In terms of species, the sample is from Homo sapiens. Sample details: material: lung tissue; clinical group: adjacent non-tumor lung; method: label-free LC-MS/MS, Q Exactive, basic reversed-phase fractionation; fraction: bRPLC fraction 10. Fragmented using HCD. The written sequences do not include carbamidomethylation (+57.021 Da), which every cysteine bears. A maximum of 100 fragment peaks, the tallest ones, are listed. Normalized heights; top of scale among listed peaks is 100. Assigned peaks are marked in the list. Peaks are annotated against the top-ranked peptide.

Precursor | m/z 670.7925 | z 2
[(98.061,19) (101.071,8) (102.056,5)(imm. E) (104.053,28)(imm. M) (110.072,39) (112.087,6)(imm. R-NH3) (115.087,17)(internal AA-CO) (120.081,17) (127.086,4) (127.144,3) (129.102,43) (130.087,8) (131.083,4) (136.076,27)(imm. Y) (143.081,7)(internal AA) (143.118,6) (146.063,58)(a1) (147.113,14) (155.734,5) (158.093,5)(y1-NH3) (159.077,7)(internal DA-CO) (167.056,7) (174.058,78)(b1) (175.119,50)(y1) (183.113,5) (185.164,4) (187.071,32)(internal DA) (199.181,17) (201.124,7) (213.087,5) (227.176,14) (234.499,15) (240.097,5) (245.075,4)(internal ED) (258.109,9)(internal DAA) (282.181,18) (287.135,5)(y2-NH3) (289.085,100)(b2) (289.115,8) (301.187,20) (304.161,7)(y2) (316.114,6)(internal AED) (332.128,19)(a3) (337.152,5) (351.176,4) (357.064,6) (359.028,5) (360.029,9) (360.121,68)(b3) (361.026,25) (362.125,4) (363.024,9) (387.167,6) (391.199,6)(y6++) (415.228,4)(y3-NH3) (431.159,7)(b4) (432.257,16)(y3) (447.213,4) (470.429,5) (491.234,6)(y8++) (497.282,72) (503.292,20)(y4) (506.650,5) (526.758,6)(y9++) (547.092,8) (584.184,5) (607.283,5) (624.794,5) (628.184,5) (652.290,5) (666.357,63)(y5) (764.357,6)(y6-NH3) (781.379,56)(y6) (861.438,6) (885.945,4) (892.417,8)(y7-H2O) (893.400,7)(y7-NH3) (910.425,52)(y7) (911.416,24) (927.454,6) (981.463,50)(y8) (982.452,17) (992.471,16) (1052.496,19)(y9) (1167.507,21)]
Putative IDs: {"[+42.0106]-MDAAEDYAKER": "99%"}
Modifications: acetylation on the N-terminus; Elemental formula: C55H85N15O22S; Calculated mass: 1339.5714 Da; Mass error: -0.7 ppm; Intensity explained: 60%; Protein match: Aspartate--tRNA ligase, cytoplasmic (DARS1, P14868); Organism: Homo sapiens; Residues whose order the peaks leave open: none